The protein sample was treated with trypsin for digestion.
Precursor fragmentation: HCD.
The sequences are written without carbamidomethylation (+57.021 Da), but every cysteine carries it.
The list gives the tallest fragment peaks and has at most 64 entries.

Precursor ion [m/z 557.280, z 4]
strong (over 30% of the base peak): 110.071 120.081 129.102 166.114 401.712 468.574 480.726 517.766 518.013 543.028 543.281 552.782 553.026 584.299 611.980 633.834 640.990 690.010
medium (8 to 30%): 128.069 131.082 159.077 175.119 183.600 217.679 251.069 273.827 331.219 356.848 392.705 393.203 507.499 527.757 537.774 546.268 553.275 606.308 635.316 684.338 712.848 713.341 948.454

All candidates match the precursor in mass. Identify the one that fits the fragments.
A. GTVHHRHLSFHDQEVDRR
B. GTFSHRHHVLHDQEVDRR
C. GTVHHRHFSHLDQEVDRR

Option B, GTFSHRHHVLHDQEVDRR. Tally of matched b and y ions: 9 for A, 15 for B and 9 for C.

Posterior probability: 0.99
Labelled peaks:
110.071	H immonium
120.081	F immonium
131.082	a(2)
159.077	b(2)
166.114	y(2)^2+
175.119	y(1)
331.219	y(2)
392.705	y(6)-H2O^2+
393.203	y(6)-NH3^2+
401.712	y(6)^2+
468.574	y(11)^3+
480.726	b(8)^2+
517.766	y(16)^4+
518.013	y(16)^4+ iso1
527.757	y(8)^2+
543.028	y(17)^4+
543.281	y(17)^4+ iso1
552.782	p-H2O^4+
553.026	p-NH3^4+
553.275	p-NH3^4+ iso1
584.299	y(9)^2+
611.980	y(14)^3+
633.834	y(10)^2+
640.990	y(15)^3+
690.010	y(16)^3+
712.848	b(12)^2+
948.454	b(16)^2+